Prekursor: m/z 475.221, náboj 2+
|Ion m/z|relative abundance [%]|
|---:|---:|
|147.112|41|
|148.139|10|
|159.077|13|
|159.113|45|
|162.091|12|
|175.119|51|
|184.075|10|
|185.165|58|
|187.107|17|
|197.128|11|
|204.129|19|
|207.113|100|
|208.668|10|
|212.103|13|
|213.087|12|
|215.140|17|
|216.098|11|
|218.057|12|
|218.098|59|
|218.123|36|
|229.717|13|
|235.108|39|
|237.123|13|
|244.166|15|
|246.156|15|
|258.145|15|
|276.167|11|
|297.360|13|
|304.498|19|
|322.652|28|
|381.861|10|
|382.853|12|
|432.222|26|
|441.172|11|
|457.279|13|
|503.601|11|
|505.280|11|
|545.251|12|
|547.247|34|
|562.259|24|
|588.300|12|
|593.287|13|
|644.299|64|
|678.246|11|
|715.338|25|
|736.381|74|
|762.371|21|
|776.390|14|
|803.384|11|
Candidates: {"SFAPDGEAR": 0.99}
Formula: C40H60N12O15; Theoretical neutral mass: 948.4301 Da; Explained intensity: 33%; Bond coverage: 6 of 8; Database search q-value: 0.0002; Protein: Tensin-3 (TNS3, Q68CZ2); Protein positions: 602-610; Order not shown by the fragments: S1-F2, G6-E7
Peaks accounted for:
| m/z | ion |
|---|---|
| 175.119 | y1 |
| 246.156 | y2 |
| 432.222 | y4 |
| 547.247 | y5 |
| 644.299 | y6 |
| 322.652 | y6^2+ |
| 715.338 | y7 |
| 235.108 | b2 |
| 207.113 | a2 |

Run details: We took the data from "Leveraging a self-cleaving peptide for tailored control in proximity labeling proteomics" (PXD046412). Organism(s): Homo sapiens. Sample conditions: material: cells; extract: streptavidin pull-down of biotinylated proteins. The proteins had been digested by trypsin. The instrument used was Q Exactive HF. The peak lists were processed by MaxQuant, which moves fragments of known charge to their 1+ m/z.